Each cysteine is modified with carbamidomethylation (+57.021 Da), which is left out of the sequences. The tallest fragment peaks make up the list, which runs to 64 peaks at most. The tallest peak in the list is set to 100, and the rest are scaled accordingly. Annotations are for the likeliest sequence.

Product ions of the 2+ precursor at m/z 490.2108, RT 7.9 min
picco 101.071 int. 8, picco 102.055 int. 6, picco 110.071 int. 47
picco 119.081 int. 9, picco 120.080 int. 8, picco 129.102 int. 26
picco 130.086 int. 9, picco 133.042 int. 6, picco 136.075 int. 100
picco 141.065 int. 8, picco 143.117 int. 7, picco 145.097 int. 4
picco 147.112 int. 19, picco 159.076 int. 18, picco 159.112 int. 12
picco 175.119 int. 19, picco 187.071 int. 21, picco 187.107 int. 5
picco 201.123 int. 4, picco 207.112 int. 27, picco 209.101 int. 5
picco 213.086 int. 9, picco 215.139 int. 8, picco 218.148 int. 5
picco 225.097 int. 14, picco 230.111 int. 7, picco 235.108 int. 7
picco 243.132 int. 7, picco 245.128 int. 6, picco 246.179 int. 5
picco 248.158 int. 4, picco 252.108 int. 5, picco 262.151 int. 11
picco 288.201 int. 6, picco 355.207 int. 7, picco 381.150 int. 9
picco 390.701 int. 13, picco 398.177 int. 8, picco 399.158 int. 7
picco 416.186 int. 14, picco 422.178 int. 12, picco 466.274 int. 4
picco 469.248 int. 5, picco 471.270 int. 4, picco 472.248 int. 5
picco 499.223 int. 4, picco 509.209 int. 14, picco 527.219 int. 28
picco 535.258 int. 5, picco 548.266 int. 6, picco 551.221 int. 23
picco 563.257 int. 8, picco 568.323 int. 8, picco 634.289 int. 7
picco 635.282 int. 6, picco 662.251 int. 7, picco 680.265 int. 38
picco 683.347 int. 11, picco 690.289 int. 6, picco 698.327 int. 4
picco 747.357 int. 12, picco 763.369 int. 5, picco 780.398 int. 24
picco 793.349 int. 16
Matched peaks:
m/z 175.119: y(1)
m/z 422.178: y(3)
m/z 551.221: y(4)
m/z 680.265: y(5)
m/z 793.349: y(6)
m/z 187.071: b(2)
m/z 662.251: y(5)-H2O
m/z 159.076: a(2)
m/z 102.055: immonium E
m/z 133.042: immonium C(cam)
Best candidate: GEIEESCR
Est. probability: 99%
PTMs: only the fixed ones | Calculated monoisotopic mass: 978.4077 Da | Mass error: -0.6 ppm | Bonds covered: 5 of 7 | From protein: Probable alpha,alpha-trehalose-phosphate synthase [UDP-forming] 7 (TPS7, Q9LMI0) | Location: 389-396 | Organism: Arabidopsis thaliana | Stretches of unproven order: G1-E2, S6-C7

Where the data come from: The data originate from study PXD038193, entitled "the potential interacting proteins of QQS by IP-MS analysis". Taxonomy: Arabidopsis thaliana. Conditions of this sample: material: anthers; time: flower stage 12-15; genotype: wild type; extract: anti-FLAG immunoprecipitation. Cleaved with trypsin. The instrument was LTQ, and the fragmentation method was HCD.